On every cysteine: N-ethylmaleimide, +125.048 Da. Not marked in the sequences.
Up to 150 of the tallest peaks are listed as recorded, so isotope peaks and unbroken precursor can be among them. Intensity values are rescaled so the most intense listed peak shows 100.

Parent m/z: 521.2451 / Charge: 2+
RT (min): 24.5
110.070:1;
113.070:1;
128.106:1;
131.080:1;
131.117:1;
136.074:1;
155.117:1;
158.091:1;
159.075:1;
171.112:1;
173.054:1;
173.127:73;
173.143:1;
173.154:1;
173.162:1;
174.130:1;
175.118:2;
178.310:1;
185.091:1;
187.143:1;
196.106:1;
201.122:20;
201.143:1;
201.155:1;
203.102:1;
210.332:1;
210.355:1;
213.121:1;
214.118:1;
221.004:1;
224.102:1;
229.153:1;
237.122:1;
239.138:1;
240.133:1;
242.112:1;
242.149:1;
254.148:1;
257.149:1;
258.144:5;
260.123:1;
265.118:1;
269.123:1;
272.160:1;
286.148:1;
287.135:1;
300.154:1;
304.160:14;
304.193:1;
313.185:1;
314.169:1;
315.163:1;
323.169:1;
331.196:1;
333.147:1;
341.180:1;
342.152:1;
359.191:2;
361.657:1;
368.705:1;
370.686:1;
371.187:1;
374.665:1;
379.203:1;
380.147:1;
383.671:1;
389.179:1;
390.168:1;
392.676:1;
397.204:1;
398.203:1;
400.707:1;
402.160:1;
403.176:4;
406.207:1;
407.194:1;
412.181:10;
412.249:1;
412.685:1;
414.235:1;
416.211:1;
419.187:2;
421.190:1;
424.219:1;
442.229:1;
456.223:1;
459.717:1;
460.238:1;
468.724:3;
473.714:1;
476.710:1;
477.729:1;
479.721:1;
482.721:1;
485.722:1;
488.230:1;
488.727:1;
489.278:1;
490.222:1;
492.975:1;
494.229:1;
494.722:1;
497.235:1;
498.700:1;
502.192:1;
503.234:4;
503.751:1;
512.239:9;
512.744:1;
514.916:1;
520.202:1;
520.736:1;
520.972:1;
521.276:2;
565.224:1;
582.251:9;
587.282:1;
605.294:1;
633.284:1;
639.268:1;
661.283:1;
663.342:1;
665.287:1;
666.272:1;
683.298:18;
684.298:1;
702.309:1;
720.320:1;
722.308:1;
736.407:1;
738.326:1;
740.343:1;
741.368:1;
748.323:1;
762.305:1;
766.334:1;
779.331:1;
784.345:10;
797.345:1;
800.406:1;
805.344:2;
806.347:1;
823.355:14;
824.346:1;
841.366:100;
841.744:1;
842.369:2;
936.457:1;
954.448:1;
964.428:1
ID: SLGTTYDER (prob. 99%)
Mods: none | Molecular formula: C43H68N12O18 | Calculated mass: 1040.4775 Da | Mass error: -1.7 ppm | Backbone bonds with an ion: 8 of 8 | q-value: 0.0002 | Order not fixed by the main ion series: none
Annotation:
| m/z | ion |
|---|---|
| 131.080 | internal GT-CO |
| 136.074 | imm(Y) |
| 158.091 | y1-NH3 |
| 159.075 | internal GT |
| 171.112 | internal LG |
| 173.127 | a2 |
| 175.118 | y1 |
| 185.091 | internal TT-H2O |
| 201.122 | b2 |
| 203.102 | internal TT |
| 237.122 | internal TY-CO |
| 240.133 | b3-H2O |
| 242.112 | internal GTT-H2O |
| 254.148 | internal LGT-H2O |
| 258.144 | b3 |
| 260.123 | internal GTT |
| 265.118 | internal TY |
| 272.160 | internal LGT |
| 286.148 | y2-H2O |
| 287.135 | y2-NH3 |
| 304.160 | y2 |
| 331.196 | a4 |
| 333.147 | y5-H2O++ |
| 341.180 | b4-H2O |
| 342.152 | y5++ |
| 359.191 | b4 |
| 383.671 | y6-H2O++ |
| 392.676 | y6++ |
| 402.160 | y3-NH3 |
| 412.181 | y7-H2O++ |
| 412.685 | y7-H2O++ M+1 |
| 419.187 | y3 |
| 421.190 | y7++ |
| 442.229 | b5-H2O |
| 460.238 | b5 |
| 468.724 | y8-H2O++ |
| 477.729 | y8++ |
| 512.239 | precursor-H2O++ |
| 512.744 | precursor-H2O++ M+1 |
| 565.224 | y4-NH3 |
| 582.251 | y4 |
| 605.294 | b6-H2O |
| 665.287 | y5-H2O |
| 666.272 | y5-NH3 |
| 683.298 | y5 |
| 684.298 | y5 M+1 |
| 720.320 | b7-H2O |
| 738.326 | b7 |
| 766.334 | y6-H2O |
| 784.345 | y6 |
| 823.355 | y7-H2O |
| 824.346 | y7-NH3 |
| 841.366 | y7 |
| 842.369 | y7 M+1 |
| 954.448 | y8 |

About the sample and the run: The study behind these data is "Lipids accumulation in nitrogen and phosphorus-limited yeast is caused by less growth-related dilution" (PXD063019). The study covers Yarrowia lipolytica and Rhodotorula toruloides. Recorded for this sample: strain: IFO0880; material: cells; method: label-free data-dependent acquisition, Orbitrap Fusion Lumos. The proteins underwent trypsin digestion. How were the ions fragmented? By HCD.